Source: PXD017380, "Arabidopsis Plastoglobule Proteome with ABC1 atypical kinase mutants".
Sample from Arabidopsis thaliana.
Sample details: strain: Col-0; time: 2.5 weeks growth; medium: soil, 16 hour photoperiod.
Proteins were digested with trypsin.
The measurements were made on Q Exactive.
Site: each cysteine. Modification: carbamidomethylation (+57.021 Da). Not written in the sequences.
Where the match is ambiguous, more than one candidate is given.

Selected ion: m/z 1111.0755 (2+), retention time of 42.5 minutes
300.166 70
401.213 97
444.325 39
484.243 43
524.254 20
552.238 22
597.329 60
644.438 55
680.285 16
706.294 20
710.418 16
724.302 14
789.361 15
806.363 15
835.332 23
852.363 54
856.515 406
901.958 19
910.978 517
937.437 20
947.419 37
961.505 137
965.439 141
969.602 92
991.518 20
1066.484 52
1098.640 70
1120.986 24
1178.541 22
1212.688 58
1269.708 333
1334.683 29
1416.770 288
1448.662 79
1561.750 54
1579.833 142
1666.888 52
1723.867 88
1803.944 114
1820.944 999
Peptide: DAITPGSYFGNEIPDSIAIIK
Posterior probability: 0.99
Runners-up: -
Mods: none | Chemical formula: C101H157N23O33 | Theoretical neutral mass: 2220.1314 Da | Precursor mass error: +2.3 ppm | Matched intensity: 80% | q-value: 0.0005 | Protein match: Gamma-glutamyl peptidase 1 (GGP1, Q9M0A7) | Precursor neutral mass: 2220.136 Da | Order taken from the database: D1-I3, P14-D15, S16-I17, A18-K21
Explained peaks:
444.33 → y4
484.24 → internal PDSIA
597.33 → internal PDSIAI
644.44 → y6
856.52 → y8
901.96 → y17-H2O(2+)
910.98 → y17(2+)
961.51 → y18(2+)
969.60 → y9
1098.64 → y10
1212.69 → y11
1269.71 → y12
1416.77 → y13
1579.83 → y14
1666.89 → y15
1723.87 → y16
1803.94 → y17-NH3
1820.94 → y17